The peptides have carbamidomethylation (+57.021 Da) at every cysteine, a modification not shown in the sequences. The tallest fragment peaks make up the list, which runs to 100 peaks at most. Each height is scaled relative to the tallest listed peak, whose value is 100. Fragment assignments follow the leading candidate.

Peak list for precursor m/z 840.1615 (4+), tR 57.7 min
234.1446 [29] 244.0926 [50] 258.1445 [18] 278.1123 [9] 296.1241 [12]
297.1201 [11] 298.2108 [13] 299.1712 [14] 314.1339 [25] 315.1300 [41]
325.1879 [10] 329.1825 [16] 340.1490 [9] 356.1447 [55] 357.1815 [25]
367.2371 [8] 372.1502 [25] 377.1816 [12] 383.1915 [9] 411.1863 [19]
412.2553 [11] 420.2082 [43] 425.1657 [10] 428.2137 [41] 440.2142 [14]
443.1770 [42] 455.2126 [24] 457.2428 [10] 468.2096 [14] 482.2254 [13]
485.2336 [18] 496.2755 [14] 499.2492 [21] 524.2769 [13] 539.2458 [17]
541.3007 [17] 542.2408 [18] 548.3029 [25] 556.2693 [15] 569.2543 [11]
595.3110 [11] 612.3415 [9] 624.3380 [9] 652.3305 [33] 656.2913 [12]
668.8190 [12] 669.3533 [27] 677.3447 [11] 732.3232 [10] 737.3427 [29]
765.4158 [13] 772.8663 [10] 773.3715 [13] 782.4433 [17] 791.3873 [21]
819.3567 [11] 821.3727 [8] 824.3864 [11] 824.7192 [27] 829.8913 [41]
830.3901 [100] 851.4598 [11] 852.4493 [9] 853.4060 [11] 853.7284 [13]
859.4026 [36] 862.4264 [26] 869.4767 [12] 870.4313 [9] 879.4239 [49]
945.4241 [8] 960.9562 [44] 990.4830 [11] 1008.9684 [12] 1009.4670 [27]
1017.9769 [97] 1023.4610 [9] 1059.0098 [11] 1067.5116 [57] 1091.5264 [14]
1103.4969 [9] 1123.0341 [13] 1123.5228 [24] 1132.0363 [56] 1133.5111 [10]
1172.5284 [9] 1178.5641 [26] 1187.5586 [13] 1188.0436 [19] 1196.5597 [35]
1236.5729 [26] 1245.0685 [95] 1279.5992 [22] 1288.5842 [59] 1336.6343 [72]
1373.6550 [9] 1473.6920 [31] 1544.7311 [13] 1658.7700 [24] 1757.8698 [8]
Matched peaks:
* 234.1446 = y2 +SK
* 420.2082 = y4 +GE
* 548.3029 = y5 +K
* 677.3447 = y6 +E
* 791.3873 = y7 +N
* 862.4264 = y8 +A
* 990.4830 = y9 +Q
* 1091.5264 = y10 +T
* 1178.5641 = y11 +S
* 1279.5992 = y12 +T
* 1336.6343 = y13 +G
* 668.8190 = y13++
* 1473.6920 = y14 +H
* 737.3427 = y14++
* 1544.7311 = y15 +A
* 772.8663 = y15++
* 1658.7700 = y16 +N
* 829.8913 = y16++
* 879.4239 = y17++ +V
* 960.9562 = y18++ +Y
* 1017.9769 = y19++ +N
* 1067.5116 = y20++ +V
* 1132.0363 = y21++ +E
* 1196.5597 = y22++ +E
* 1245.0685 = y23++ +P
* 830.3901 = y23+++
* 1288.5842 = y24++ +S
* 859.4026 = y24+++
* 1373.6550 = y26++ +GI
* 298.2108 = b3 +LAI
* 412.2553 = b4 +N
* 541.3007 = b5 +E
* 612.3415 = b6 +A
* 669.3533 = b7 +G
* 782.4433 = b8 +I
* 869.4767 = b9 +S
* 773.3715 = y7-H2O
* 821.3727 = y16-NH3++
* 1008.9684 = y19-H2O++
* 1009.4670 = y19-NH3++
* 1059.0098 = y20-NH3++
* 1123.0341 = y21-H2O++
* 1123.5228 = y21-NH3++
* 1187.5586 = y22-H2O++
* 1188.0436 = y22-NH3++
* 1236.5729 = y23-NH3++
* 524.2769 = b5-NH3
* 595.3110 = b6-NH3
* 652.3305 = b7-NH3
* 765.4158 = b8-NH3
* 851.4598 = b9-H2O
* 852.4493 = b9-NH3
* 244.0926 = int. NE
* 258.1445 = int. EK
* 278.1123 = int. NY
* 296.1241 = int. SPE-H2O
* 297.1201 = int. NEA-H2O
* 299.1712 = int. AIN
* 314.1339 = int. SPE
* 315.1300 = int. NEA
* 329.1825 = int. AGIS
* 356.1447 = int. PEE
* 372.1502 = int. NEAG
* 377.1816 = int. VNY
* 428.2137 = int. AINE
* 443.1770 = int. SPEE
* 455.2126 = int. PEEV
* 569.2543 = int. PEEVN
* 732.3232 = int. PEEVNY
Proposed peptides: {"LAINEAGISPEEVNYVNAHGTSTQANEKGESK": "secure, 99%"}
Calculated monoisotopic mass: 3356.6121 Da | Intensity explained: 82% | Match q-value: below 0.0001 | Species: Streptococcus mutans | Observed mass: 3356.617 Da | Residues whose order the peaks leave open: L1-I3, G29-E30, S31-K32

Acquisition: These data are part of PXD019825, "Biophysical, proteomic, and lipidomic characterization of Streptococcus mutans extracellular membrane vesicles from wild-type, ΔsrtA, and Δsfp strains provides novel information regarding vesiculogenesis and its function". The sample is from Streptococcus mutans serotype C. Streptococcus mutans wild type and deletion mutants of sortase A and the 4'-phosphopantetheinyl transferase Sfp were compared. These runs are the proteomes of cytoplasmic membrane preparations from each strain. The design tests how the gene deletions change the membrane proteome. Conditions of this sample: material: cytoplasmic membrane; medium: Terleckyj defined medium; genotype: srtA deletion. Digestion of the proteins employed trypsin. Measured on Q Exactive HF.